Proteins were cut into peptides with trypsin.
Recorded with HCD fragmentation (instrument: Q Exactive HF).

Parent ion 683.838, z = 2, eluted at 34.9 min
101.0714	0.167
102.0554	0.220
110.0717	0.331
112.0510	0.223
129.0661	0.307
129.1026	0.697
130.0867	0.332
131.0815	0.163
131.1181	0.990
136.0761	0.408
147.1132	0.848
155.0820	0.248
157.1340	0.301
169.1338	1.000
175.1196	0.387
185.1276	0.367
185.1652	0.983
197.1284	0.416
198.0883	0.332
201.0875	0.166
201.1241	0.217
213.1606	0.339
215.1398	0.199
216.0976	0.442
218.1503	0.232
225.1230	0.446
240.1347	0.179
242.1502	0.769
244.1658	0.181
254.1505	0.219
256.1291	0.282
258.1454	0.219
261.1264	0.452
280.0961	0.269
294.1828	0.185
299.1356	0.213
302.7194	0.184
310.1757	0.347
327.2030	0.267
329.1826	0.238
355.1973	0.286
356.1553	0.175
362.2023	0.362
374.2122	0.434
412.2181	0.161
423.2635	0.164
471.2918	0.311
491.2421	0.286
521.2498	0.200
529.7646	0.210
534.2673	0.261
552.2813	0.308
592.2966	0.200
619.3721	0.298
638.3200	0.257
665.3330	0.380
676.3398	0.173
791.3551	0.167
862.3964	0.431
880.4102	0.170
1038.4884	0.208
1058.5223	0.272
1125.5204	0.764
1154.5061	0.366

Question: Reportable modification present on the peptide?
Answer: No, none.

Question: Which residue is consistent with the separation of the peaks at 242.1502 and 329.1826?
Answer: Peak-to-peak difference 87.0324; matches serine (S), residue mass 87.0320.

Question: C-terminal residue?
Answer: K, that is, lysine.

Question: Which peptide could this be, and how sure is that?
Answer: LQSGTNQFESQK 0.99

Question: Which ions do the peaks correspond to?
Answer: 101.0714 (Q immonium) | 102.0554 (E immonium) | 129.1026 (y1-H2O) | 130.0867 (y1-NH3) | 147.1132 (y1) | 225.1230 (b2-NH3) | 242.1502 (b2) | 258.1454 (y2-NH3) | 329.1826 (b3) | 362.2023 (y3) | 491.2421 (y4) | 638.3200 (y5) | 880.4102 (y7) | 1038.4884 (y9) | 1125.5204 (y10)

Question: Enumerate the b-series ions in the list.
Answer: b2 and b3.

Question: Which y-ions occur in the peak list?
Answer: y1, y3, y4, y5, y7, y9 and y10.

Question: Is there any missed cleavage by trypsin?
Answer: None present.

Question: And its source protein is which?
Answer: CaLponIn-liKe proteins (clik-3, O61848, Caenorhabditis elegans), residues 100 to 111.